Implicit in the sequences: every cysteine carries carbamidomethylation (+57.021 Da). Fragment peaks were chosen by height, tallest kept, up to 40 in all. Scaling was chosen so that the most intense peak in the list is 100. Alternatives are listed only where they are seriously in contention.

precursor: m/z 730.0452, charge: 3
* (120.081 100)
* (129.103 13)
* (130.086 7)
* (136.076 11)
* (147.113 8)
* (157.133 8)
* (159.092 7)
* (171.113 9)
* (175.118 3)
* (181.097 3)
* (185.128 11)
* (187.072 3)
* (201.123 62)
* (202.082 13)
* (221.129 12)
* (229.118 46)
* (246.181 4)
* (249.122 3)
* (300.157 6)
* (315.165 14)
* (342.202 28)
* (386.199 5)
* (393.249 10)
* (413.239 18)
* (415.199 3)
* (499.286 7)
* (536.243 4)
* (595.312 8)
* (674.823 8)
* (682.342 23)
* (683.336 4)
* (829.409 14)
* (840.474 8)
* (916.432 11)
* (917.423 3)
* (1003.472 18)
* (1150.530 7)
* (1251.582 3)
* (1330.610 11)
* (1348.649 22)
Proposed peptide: DILALSNLPTFSSFSSDFVK
Confidence: secure
Alternatives: none
PTMs: none; Theoretical neutral mass: 2187.1100 Da; Precursor error: +1.7 ppm; Share of listed intensity explained: 86%; Bond coverage: 14 of 19; Residues the ladder does not order: D1-I2, L5-L8, S16-D17
Fragment assignments:
* (120.081 100) <F immonium>
* (129.103 13) <y1-H2O+>
* (130.086 7) <y1-NH3+>
* (136.076 11) <n/a>
* (147.113 8) <y1+>
* (157.133 8) <internal LA-CO>
* (159.092 7) <n/a>
* (171.113 9) <n/a>
* (175.118 3) <n/a>
* (181.097 3) <n/a>
* (185.128 11) <internal LA>
* (187.072 3) <n/a>
* (201.123 62) <a2+>
* (202.082 13) <internal SN>
* (221.129 12) <internal TF-CO>
* (229.118 46) <b2+>
* (246.181 4) <y2+>
* (249.122 3) <internal TF>
* (300.157 6) <n/a>
* (315.165 14) <internal LSN>
* (342.202 28) <b3+>
* (386.199 5) <n/a>
* (393.249 10) <y3+>
* (413.239 18) <b4+>
* (415.199 3) <n/a>
* (499.286 7) <n/a>
* (536.243 4) <n/a>
* (595.312 8) <y5+>
* (674.823 8) <y12++>
* (682.342 23) <y6+>
* (683.336 4) <n/a>
* (829.409 14) <y7+>
* (840.474 8) <b8+>
* (916.432 11) <y8+>
* (917.423 3) <n/a>
* (1003.472 18) <y9+>
* (1150.530 7) <y10+>
* (1251.582 3) <y11+>
* (1330.610 11) <n/a>
* (1348.649 22) <y12+>

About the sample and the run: The sample was taken from Homo sapiens. Conditions of this sample: material: ejaculated spermatozoa. Digestion enzyme: trypsin. Precursor fragmentation: HCD.